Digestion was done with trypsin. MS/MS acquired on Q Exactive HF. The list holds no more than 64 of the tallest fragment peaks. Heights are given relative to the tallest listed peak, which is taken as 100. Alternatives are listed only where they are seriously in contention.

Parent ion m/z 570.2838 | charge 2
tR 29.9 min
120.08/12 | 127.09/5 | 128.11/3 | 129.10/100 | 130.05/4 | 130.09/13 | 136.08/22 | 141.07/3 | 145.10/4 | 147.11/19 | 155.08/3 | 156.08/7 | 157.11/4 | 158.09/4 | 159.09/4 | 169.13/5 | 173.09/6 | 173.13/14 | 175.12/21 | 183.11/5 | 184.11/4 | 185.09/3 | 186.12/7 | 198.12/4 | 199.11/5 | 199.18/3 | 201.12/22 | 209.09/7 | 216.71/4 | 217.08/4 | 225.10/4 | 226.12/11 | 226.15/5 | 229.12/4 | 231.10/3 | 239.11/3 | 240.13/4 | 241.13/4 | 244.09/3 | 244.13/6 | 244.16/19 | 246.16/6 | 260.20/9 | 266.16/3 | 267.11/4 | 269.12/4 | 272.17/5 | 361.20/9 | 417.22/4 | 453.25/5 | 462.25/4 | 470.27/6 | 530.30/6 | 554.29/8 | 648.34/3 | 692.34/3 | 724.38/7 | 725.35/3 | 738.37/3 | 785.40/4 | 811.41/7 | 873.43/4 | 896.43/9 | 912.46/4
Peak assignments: 147.11 y1 +K, 260.20 y2 +L, 462.25 y4 +SD, 692.34 y6 +TE, 896.43 y8 +GF, 244.13 b2 +DK, 129.10 y1-H2O, 130.09 y1-NH3, 226.12 b2-H2O, 120.08 imm F
Best match: DKGFTESDLK [99%]
Modifications: none
Formula: C49H78N12O19
Error: +2.1 ppm
Explained intensity: 36%
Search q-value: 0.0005
Neutral mass: 1138.553 Da
Residues whose order the peaks leave open: D1-K2, G3-F4, T5-E6, S7-D8